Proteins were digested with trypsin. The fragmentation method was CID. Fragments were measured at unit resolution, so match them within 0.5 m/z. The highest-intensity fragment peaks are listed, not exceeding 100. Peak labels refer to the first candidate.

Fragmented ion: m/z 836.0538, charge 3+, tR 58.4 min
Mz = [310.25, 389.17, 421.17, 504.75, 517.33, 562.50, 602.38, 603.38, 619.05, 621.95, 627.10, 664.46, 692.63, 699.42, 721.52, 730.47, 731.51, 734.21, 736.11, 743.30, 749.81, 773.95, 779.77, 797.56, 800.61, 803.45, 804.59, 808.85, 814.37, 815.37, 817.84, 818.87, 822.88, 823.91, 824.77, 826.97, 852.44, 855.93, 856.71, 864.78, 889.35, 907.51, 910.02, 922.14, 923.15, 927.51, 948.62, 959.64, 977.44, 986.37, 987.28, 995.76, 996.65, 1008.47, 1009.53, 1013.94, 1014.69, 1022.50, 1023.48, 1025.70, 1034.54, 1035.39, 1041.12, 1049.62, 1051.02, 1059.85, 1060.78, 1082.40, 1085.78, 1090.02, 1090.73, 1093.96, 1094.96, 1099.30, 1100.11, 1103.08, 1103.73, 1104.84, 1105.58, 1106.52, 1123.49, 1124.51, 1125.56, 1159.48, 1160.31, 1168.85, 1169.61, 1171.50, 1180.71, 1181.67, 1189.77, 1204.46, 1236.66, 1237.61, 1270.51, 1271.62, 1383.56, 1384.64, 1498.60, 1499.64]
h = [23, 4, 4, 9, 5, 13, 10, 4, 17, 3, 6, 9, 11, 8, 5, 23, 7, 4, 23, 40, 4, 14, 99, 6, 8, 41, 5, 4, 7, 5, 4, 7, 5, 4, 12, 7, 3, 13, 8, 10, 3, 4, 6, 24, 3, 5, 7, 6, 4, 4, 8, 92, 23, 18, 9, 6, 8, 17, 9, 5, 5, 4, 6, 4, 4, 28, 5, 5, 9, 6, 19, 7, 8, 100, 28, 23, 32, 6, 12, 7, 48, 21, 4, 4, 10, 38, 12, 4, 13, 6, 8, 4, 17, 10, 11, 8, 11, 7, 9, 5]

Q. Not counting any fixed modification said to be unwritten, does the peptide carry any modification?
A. Negative.

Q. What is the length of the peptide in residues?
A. 20 amino acid residues.

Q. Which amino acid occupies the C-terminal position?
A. Lysine, K.

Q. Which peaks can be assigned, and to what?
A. 310.25 (y2 +YK); 602.38 (y4 +YE); 730.47 (y5 +K); 1008.47 (y7 +YD); 504.75 (y7++); 1236.66 (y9 +ID); 619.05 (y9++); 743.30 (y11++ +TF); 800.61 (y12++ +D); 864.78 (y13++ +Q); 922.14 (y14++ +D); 995.76 (y15++ +F); 1059.85 (y16++ +K); 1103.08 (y17++ +S); 736.11 (y17+++); 1168.85 (y18++ +M); 779.77 (y18+++); 803.45 (y19+++ +A); 389.17 (b4); 517.33 (b5 +K); 664.46 (b6 +F); 907.51 (b8 +DQ); 1022.50 (b9 +D); 1270.51 (b11 +TF); 1498.60 (b13 +ID); 749.81 (b13++); 1034.54 (b17++); 1099.30 (b18++ +E); 1180.71 (b19++ +Y); 562.50 (b10++ or y8++); 692.63 (b12++ or y10++); 1105.58 (y8-H2O or b10-H2O); 1123.49 (y8 or b10); 1383.56 (y10 or b12); 603.38 (y4 isotope); 731.51 (y5 isotope); 1009.53 (y7 isotope); 1023.48 (b9 isotope); 1237.61 (y9 isotope); 1271.62 (b11 isotope); 1499.64 (b13 isotope)

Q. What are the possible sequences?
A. VAMSKFDQDTFIDYDKYEYK (near certain)

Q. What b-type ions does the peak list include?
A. b4, b5, b6, b8, b9, b11, b13, b17, b18 and b19.

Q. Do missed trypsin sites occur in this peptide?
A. The chain stayed uncut after K5 and K16, which makes 2.